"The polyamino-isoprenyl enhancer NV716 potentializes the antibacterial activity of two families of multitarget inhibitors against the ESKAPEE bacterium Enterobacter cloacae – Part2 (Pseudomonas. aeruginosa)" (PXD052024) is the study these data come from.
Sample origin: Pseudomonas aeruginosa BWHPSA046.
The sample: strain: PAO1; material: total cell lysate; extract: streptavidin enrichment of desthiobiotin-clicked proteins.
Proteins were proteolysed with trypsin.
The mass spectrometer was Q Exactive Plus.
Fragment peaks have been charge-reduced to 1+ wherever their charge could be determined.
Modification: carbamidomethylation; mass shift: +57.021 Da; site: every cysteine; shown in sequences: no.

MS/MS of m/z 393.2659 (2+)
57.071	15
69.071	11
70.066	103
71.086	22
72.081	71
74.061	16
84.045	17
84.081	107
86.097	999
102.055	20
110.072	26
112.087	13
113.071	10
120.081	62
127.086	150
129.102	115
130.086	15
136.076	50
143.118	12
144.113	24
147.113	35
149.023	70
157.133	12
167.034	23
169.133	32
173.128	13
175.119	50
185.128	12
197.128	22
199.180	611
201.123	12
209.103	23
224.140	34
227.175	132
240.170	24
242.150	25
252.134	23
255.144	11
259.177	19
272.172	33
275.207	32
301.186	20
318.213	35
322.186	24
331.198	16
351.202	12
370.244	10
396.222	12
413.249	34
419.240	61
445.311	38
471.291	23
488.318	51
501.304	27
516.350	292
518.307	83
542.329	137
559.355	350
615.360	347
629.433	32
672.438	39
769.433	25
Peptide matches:
1. LIAGLK[Carbamyl]K: 90%
Modified residues: carbamylation on K6
Calculated mass: 784.5171 Da
Precursor mass error: +0.2 ppm
Share of listed intensity explained: 58%
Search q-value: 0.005
Protein: Large ribosomal subunit protein bL20 (rplT, Q9I0A2)
Protein's organism: Pseudomonas aeruginosa
Measured neutral mass: 784.517 Da
Fragment annotation: 84.081 is immonium K-NH3 | 86.097 is immonium L/I | 129.102 is y1-H2O | 130.086 is y1-NH3 | 147.113 is y1 | 157.133 is int IA-CO | 185.128 is int IA | 199.180 is a2 | 227.175 is b2 | 242.150 is int IAG | 301.186 is y2-NH3 | 318.213 is y2 | 413.249 is int AGLK[Carbamyl] | 471.291 is y4-NH3 | 488.318 is y4 | 542.329 is y5-NH3 | 559.355 is y5 | 672.438 is y6